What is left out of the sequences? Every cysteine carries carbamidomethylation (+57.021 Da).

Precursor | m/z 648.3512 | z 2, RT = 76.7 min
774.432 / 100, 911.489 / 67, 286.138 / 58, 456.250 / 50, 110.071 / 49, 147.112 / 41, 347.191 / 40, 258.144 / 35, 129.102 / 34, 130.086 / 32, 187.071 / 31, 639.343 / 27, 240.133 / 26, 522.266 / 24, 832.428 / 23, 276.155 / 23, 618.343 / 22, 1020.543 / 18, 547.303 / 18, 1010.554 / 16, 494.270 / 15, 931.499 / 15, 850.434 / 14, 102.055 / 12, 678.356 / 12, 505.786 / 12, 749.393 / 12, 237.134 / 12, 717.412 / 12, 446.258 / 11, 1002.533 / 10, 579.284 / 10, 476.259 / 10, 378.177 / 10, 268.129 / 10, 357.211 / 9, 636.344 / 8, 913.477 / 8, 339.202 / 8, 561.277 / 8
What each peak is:
| m/z | ion |
|---|---|
| 147.112 | y1 |
| 276.155 | y2 |
| 347.191 | y3 |
| 446.258 | y4 |
| 547.303 | y5 |
| 618.343 | y6 |
| 717.412 | y7 |
| 774.432 | y8 |
| 911.489 | y9 |
| 456.250 | y9^2+ |
| 1010.554 | y10 |
| 505.786 | y10^2+ |
| 187.071 | b2 |
| 286.138 | b3 |
| 522.266 | b5 |
| 579.284 | b6 |
| 678.356 | b7 |
| 749.393 | b8 |
| 850.434 | b9 |
| 1020.543 | b11 |
| 129.102 | y1-H2O |
| 130.086 | y1-NH3 |
| 268.129 | b3-H2O |
| 561.277 | b6-H2O |
| 832.428 | b9-H2O |
| 931.499 | b10-H2O |
| 1002.533 | b11-H2O |
| 102.055 | a1 |
| 258.144 | a3 |
| 494.270 | a5 |
| 639.343 | p-H2O^2+ |
| 237.134 | VH internal |
| 110.071 | immonium H |
Assignment: EGVVHGVATVAEK
Confidence: secure, 99%
PTMs: none
Monoisotopic mass: 1294.6881 Da
Mass error: -0.2 ppm
Backbone bonds with an ion: 11 of 12
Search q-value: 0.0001

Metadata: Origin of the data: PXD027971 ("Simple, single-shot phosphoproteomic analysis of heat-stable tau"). The study's record names Macaca mulatta and Rattus norvegicus. The sample: material: dorsolateral prefrontal cortex; time: 7 years of age; age group: young; extract: heat-stable fraction, total lysate (unenriched). The protease here was trypsin. MS/MS acquired on Q Exactive.